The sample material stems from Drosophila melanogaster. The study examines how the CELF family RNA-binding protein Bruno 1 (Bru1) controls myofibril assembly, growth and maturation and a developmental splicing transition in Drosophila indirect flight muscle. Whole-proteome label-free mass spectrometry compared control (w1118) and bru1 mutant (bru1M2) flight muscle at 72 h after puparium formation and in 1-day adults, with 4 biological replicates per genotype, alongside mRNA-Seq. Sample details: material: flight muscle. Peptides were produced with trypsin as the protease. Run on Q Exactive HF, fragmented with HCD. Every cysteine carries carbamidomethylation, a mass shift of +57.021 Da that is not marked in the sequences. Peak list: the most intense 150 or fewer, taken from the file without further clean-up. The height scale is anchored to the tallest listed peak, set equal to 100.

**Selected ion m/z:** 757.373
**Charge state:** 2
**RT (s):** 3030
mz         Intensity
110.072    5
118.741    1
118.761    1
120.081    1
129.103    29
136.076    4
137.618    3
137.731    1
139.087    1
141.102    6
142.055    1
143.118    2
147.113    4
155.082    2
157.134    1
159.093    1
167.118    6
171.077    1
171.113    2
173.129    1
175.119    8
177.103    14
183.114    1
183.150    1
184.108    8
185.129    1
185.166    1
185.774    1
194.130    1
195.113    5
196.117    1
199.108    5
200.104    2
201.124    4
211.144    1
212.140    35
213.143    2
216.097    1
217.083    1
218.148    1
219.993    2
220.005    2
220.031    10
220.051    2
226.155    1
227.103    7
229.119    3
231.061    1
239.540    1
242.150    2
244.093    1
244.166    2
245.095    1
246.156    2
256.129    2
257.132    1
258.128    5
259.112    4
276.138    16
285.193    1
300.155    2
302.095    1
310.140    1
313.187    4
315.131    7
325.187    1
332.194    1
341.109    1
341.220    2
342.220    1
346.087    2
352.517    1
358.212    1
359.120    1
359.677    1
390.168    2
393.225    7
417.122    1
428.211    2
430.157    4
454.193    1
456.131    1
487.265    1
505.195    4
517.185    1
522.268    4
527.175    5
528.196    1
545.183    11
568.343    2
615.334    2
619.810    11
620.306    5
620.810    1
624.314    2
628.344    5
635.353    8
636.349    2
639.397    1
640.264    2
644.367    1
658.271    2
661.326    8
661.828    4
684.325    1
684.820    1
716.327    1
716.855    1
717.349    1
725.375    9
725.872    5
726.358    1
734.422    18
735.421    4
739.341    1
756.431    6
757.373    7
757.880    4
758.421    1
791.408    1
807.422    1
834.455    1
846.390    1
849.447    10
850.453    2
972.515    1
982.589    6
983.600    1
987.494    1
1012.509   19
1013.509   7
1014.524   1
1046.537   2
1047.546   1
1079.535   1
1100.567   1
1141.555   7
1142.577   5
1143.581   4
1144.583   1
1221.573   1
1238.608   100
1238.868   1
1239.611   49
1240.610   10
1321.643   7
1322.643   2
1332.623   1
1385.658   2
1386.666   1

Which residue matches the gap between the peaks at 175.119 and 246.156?
Taking the difference yields 71.037, in agreement with alanine (A), residue mass 71.037.

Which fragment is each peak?
120.081 is imm. F, 136.076 is imm. Y, 175.119 is y1, 199.108 is int(PE-CO), 212.140 is b2-CH4SO, 213.143 is b2-CH4SO iso1, 227.103 is int(PE), 245.095 is int(M[Oxidation]P), 246.156 is y2, 258.128 is b2-H2O, 259.112 is b2-NH3, 276.138 is b2, 390.168 is int(PEY), 393.225 is y3, 505.195 is int(PEYD), 522.268 is y4, 619.810 is y10 2+, 620.306 is y10 2+ iso1, 620.810 is y10 2+ iso2, 635.353 is y5, 684.325 is y11-H2O 2+, 716.327 is b6-CH4SO, 717.349 is int(PEYDVI), 725.375 is precursor-CH4SO 2+, 725.872 is precursor-CH4SO 2+ iso1, 734.422 is y6, 735.421 is y6 iso1, 757.373 is precursor 2+, 757.880 is precursor 2+ iso1, 849.447 is y7, 850.453 is y7 iso1, 1012.509 is y8, 1013.509 is y8 iso1, 1141.555 is y9, 1221.573 is y10-NH3, 1238.608 is y10, 1239.611 is y10 iso1, 1240.610 is y10 iso2, 1321.643 is y11-CH4SO, 1322.643 is y11-CH4SO iso1

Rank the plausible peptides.
KM[Oxidation]PEYDVIEFAR
Assignment confidence: 0.99
Close rivals: none in contention

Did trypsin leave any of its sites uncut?
Yes: after K1 (1 in all).

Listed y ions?
y1, y2, y3, y4, y5, y6, y7, y8, y9 and y10.

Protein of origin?
Ryanodine receptor (RyR, Q24498), residues 3655 to 3666.

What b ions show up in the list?
b2.